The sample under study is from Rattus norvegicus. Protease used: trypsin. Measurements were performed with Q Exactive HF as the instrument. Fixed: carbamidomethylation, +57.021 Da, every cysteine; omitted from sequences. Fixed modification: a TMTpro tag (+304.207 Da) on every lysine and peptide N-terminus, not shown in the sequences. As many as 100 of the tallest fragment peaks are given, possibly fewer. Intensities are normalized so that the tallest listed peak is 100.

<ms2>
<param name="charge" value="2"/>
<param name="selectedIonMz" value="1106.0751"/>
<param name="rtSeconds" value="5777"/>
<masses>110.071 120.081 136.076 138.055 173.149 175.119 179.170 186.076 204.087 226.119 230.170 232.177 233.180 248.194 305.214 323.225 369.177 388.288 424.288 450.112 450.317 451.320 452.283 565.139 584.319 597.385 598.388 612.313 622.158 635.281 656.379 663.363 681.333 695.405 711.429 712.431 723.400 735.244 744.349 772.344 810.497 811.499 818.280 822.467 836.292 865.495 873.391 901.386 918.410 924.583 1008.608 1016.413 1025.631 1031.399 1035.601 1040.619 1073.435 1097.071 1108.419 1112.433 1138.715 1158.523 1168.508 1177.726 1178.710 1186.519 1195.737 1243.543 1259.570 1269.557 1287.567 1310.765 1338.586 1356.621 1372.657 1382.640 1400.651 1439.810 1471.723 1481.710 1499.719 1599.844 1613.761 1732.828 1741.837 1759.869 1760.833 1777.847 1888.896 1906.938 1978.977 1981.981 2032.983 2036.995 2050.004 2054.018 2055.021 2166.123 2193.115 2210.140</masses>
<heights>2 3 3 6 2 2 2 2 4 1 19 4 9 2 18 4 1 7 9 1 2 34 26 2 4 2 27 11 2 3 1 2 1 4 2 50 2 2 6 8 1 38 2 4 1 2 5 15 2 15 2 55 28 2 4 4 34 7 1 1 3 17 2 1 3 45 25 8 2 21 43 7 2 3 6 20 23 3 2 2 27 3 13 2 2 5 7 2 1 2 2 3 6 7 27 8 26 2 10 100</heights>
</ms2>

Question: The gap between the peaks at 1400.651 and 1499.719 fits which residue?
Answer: The gap equals 99.068 and corresponds to valine (V), which has a residue mass of 99.068.

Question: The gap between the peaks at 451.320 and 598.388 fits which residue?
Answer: Difference 147.068, in line with phenylalanine (F) (residue mass 147.068).

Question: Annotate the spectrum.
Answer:
  451.320 y1
  598.388 y2
  712.431 y3
  811.499 y4
  924.583 y5
  1025.631 y6
  1138.715 y7
  1195.737 y8
  1310.765 y9
  1439.810 y10
  1599.844 y11
  1759.869 y12
  452.283 b1
  612.313 b2
  772.344 b3
  901.386 b4
  1016.413 b5
  1073.435 b6
  1186.519 b7
  1287.567 b8
  1400.651 b9
  1499.719 b10
  1613.761 b11
  1760.833 b12
  695.405 y3-NH3
  1008.608 y6-NH3
  1177.726 y8-H2O
  1178.710 y8-NH3
  1168.508 b7-H2O
  1269.557 b8-H2O
  1382.640 b9-H2O
  1481.710 b10-H2O
  424.288 a1
  584.319 a2
  744.349 a3
  873.391 a4
  1158.523 a7
  1259.570 a8
  1372.657 a9
  1471.723 a10
  1732.828 a12
  1097.071 parent-H2O²⁺
  450.112 internal CCE
  565.139 internal CCED
  120.081 imm(F)
  305.214 intact tag

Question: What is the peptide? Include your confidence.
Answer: FCCEDGITIVNFK
Posterior probability: 0.99